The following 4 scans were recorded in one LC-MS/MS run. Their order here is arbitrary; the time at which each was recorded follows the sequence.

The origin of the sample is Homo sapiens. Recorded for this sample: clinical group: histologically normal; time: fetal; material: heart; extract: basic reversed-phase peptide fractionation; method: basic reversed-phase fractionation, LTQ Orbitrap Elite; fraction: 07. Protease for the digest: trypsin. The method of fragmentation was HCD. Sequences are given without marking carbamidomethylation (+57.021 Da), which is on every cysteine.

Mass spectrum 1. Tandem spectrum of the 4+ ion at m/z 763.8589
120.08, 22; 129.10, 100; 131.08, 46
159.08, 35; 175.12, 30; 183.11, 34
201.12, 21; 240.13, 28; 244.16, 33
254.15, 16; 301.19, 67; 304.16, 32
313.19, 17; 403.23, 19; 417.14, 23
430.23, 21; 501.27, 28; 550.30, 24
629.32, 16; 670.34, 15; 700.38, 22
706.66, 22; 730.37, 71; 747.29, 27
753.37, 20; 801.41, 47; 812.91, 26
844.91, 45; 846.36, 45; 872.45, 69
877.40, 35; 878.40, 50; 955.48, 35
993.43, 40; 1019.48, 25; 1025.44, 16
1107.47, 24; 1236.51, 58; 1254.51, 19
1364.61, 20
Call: SADSDRDVFNEKPSKEEVM(ox)AATQAEGPK
Probability correct: 0.99
Assignments: {"y1-H2O": 129.10, "y7": 730.37, "y9": 872.45, "y3": 301.19, "b11": 1236.51, "y8": 801.41, "a2": 131.08, "b8": 846.36, "y16²⁺": 844.91, "b9": 993.43, "b2": 159.08, "y10-CH4SO": 955.48, "y2": 244.16, "y5": 501.27, "b7": 747.29, "y16-CH4SO²⁺": 812.91, "y10": 1019.48, "b10": 1107.47, "immonium F": 120.08, "y4": 430.23, "b12": 1364.61, "internal-KPS": 313.19, "y6": 629.32, "internal-PSKEEV": 670.34}
Eluted at 31.0 min

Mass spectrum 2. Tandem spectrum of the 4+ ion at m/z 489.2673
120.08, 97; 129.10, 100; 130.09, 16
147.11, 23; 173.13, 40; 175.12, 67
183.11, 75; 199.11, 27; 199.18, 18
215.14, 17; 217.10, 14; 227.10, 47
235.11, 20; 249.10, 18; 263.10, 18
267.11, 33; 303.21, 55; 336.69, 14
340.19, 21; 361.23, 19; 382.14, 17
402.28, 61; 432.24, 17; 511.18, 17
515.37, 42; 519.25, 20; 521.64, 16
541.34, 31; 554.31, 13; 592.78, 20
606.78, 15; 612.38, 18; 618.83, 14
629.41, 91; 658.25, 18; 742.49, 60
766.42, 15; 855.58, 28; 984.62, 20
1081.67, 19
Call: FDEHQ(deam)SKPEILNLVKR
Probability correct: 0.95
Assignments: {"immonium F": 120.08, "y5": 629.41, "y1": 175.12, "y3": 402.28, "y6": 742.49, "y2": 303.21, "internal-PE": 227.10, "y4": 515.37, "internal-EH": 267.11, "y9²⁺": 541.34, "y7": 855.58, "internal-PE-CO": 199.11, "internal-PEI": 340.19, "a2": 235.11, "y8": 984.62, "y9³⁺": 361.23, "y9": 1081.67, "y5-NH3": 612.38, "b2": 263.10, "b5": 658.25, "internal-EH-H2O": 249.10, "internal-DEH": 382.14, "internal-DEHQ(deam)": 511.18, "y13³⁺": 521.64, "b10²⁺": 606.78}
Eluted at 35.0 min

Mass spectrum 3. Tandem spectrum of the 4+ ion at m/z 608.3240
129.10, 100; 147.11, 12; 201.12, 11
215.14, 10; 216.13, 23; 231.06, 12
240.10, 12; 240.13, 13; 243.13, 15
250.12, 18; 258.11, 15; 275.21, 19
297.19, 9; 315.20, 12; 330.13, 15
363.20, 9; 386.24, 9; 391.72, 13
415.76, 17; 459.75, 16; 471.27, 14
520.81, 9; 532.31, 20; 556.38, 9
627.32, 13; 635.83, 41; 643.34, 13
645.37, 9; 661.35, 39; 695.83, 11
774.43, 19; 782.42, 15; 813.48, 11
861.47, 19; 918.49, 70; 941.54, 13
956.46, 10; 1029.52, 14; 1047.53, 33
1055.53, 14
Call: SKVKLEQQVDDLEGSLEQEKK
Probability correct: 0.99
Assignments: {"y1-H2O": 129.10, "y8": 918.49, "b11²⁺": 635.83, "y5": 661.35, "y9": 1047.53, "b2": 216.13, "y4": 532.31, "y2": 275.21, "y6": 774.43, "y7": 861.47, "y8²⁺": 459.75, "internal-EQ": 258.11, "internal-LE": 243.13, "internal-VDD": 330.13, "y9-H2O": 1029.52, "b8²⁺": 471.27, "b11-NH3²⁺": 627.32, "b8": 941.54, "y5-H2O": 643.34, "internal-DD": 231.06, "b3": 315.20, "y1": 147.11, "internal-EQ-H2O": 240.10, "internal-SL": 201.12, "b7": 813.48, "y12²⁺": 695.83, "internal-LE-CO": 215.14, "b9²⁺": 520.81, "y3-H2O": 386.24, "b3-H2O": 297.19, "b5": 556.38}
Eluted at 38.7 min

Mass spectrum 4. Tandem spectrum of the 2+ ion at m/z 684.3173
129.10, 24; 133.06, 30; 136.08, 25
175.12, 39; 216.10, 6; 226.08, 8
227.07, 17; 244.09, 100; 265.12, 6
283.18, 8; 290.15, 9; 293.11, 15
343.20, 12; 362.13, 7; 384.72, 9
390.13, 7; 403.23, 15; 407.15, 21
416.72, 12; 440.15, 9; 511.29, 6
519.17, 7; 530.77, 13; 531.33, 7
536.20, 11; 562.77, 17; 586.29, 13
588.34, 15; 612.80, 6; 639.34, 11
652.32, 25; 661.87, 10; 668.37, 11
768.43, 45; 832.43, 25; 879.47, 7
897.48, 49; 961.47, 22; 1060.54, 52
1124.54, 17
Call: DQYEM(ox)PGKLDR
Probability correct: 0.99
Assignments: {"b2": 244.09, "y9-CH4SO": 1060.54, "y8-CH4SO": 897.48, "y7-CH4SO": 768.43, "y1": 175.12, "precursor-CH4SO²⁺": 652.32, "immonium Y": 136.08, "y7": 832.43, "y8": 961.47, "b3": 407.15, "y9²⁺": 562.77, "y9": 1124.54, "b2-NH3": 227.07, "y3": 403.23, "internal-YE": 293.11, "y5": 588.34, "y9-CH4SO²⁺": 530.77, "y7²⁺": 416.72, "y6²⁺": 343.20, "b4": 536.20, "y6-NH3": 668.37, "y2": 290.15, "y7-CH4SO²⁺": 384.72, "internal-YEM(ox)": 440.15, "internal-PGK": 283.18, "b2-H2O": 226.08, "b3-NH3": 390.13, "y4": 531.33, "b4-NH3": 519.17, "internal-PGKLD": 511.29, "internal-YE-CO": 265.12, "a2": 216.10}
Eluted at 19.9 min